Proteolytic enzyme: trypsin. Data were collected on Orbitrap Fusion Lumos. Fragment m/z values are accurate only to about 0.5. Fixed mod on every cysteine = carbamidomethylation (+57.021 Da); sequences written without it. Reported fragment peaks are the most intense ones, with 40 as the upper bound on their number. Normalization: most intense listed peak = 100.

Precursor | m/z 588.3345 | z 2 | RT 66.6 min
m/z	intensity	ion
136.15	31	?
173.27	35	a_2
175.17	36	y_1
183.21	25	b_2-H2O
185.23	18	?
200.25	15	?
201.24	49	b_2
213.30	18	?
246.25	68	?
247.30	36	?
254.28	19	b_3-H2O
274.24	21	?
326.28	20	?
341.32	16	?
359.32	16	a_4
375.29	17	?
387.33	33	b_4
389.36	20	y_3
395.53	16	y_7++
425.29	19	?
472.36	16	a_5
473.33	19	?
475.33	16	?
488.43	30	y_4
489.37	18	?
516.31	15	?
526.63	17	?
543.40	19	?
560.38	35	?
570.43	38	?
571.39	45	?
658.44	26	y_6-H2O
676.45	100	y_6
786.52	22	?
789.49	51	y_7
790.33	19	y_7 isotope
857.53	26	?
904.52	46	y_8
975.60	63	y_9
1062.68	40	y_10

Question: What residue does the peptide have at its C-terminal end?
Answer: R, that is, arginine.

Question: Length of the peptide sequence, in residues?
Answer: 11 residues in total.

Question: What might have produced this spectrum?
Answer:
1. LSADLSTVLTR | 0.99

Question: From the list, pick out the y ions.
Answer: y1, y3, y4, y6, y7, y8, y9 and y10.